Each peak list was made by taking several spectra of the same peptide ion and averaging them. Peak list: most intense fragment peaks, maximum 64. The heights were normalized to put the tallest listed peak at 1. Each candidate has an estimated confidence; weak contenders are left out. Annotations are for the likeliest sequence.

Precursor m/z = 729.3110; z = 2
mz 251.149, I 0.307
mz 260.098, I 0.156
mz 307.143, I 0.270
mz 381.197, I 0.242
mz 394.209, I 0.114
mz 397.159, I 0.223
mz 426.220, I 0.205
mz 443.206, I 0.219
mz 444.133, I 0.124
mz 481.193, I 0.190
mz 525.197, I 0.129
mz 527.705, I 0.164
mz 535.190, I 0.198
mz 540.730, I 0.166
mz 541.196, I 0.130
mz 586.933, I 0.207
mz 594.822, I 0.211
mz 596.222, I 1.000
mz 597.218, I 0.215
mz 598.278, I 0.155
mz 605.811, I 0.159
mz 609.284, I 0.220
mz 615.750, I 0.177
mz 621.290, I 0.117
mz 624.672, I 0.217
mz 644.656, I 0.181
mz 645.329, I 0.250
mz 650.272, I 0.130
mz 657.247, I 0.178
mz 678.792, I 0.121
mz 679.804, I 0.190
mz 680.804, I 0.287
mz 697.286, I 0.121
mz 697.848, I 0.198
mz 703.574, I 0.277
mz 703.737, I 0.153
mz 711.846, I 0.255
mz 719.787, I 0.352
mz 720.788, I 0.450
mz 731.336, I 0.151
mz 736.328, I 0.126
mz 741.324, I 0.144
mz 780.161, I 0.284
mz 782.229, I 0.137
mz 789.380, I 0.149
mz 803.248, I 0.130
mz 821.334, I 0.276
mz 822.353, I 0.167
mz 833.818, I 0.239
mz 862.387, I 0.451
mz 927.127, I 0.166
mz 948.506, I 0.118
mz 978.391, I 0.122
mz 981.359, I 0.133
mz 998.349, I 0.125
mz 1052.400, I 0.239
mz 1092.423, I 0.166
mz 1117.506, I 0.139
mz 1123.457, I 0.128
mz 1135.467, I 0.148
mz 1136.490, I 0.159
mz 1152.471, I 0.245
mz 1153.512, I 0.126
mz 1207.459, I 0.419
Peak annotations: 251.149 is b2; 307.143 is y2; 481.193 is b4; 596.222 is b5; 597.218 is b5 isotope; 720.788 is p-NH3++; 821.334 is b7; 862.387 is y7; 981.359 is b8; 1052.400 is b9; 1092.423 is y9; 1207.459 is y10
Best hit: HLDDDPQC(+57.02)AVC(+57.02)K
Match confidence: almost certain, 99%
Modifications: carbamidomethylation on C8 and carbamidomethylation on C11
Monoisotopic mass: 1456.6075 Da
Residues the ladder does not order: H1-L2, P6-Q7, C11-K12

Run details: Sample from Zea mays. Precursors were fragmented using CID.